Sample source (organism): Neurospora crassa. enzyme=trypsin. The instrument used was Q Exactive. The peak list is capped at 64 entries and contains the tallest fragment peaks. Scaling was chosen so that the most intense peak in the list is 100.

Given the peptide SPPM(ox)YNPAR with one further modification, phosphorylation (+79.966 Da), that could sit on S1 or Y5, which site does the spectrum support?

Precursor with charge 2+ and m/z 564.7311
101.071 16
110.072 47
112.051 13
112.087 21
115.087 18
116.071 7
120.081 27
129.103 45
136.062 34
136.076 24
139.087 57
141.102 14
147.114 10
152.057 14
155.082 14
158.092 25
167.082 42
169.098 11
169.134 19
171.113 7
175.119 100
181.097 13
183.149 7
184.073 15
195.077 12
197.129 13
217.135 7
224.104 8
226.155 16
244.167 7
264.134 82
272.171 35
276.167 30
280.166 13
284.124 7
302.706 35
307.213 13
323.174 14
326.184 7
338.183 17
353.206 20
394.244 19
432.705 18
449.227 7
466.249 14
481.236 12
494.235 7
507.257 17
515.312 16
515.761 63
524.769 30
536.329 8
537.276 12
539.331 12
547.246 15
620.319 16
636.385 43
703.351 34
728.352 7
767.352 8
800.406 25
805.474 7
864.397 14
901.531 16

Modified at S1: S(ph)PPM(ox)YNPAR. The signal assigned to y7^2+ at 432.705, y5 at 620.319 and y7 at 864.397 is compatible with S1 and not with Y5.

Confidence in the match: confident
What each peak is: 112.087 is imm(R-17), 136.076 is imm(Y), 158.092 is y1-17, 167.082 is b2-98, 175.119 is y1, 264.134 is b3-98, 326.184 is y3-17, 432.705 is y7^2+, 481.236 is y8^2+, 620.319 is y5, 703.351 is y6-64, 767.352 is y6, 800.406 is y7-64, 864.397 is y7